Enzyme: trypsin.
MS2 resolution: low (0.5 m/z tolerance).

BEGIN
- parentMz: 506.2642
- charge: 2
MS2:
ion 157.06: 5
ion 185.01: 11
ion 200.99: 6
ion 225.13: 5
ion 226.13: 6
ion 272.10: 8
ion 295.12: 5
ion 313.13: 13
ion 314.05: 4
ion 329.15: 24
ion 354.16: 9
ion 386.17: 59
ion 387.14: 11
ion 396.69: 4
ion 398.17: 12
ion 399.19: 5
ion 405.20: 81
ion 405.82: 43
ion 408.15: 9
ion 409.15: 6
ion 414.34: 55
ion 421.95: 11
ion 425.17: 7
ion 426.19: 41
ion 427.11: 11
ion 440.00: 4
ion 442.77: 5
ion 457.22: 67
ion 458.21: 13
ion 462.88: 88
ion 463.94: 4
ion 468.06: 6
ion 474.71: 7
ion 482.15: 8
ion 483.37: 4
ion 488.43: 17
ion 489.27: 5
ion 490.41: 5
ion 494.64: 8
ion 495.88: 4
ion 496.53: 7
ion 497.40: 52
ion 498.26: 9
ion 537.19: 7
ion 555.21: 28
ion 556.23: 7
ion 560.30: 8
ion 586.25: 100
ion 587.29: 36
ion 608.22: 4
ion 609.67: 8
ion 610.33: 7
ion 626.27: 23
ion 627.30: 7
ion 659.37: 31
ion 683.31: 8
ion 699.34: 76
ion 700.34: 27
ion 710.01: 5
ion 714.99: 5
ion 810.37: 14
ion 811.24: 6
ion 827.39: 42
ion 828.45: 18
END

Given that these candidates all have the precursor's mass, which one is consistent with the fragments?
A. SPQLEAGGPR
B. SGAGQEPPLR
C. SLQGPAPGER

Answer: A
How many b and y ions does each candidate match? 15 for A, 4 for B and 11 for C.

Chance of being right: 0.99
Explained peaks: 586.25 (y6), 462.88 (y9 2+), 699.34 (y7), 457.22 (y5), 386.17 (y4), 414.34 (y8 2+), 497.40 (precursor-H2O 2+), 827.39 (y8), 426.19 (b4), 587.29 (y6 13C), 555.21 (b5), 700.34 (y7 13C), 329.15 (y3), 626.27 (b6), 828.45 (y8 13C), 810.37 (y8-NH3), 313.13 (b3), 458.21 (y5 13C), 398.17 (a4), 427.11 (b4 13C), 185.01 (b2), 387.14 (y4 13C), 408.15 (b4-H2O), 272.10 (y2), 683.31 (b7), 627.30 (b6 13C), 537.19 (b5-H2O), 556.23 (b5 13C), 811.24 (y8-NH3 13C), 295.12 (b3-H2O), 608.22 (b6-H2O)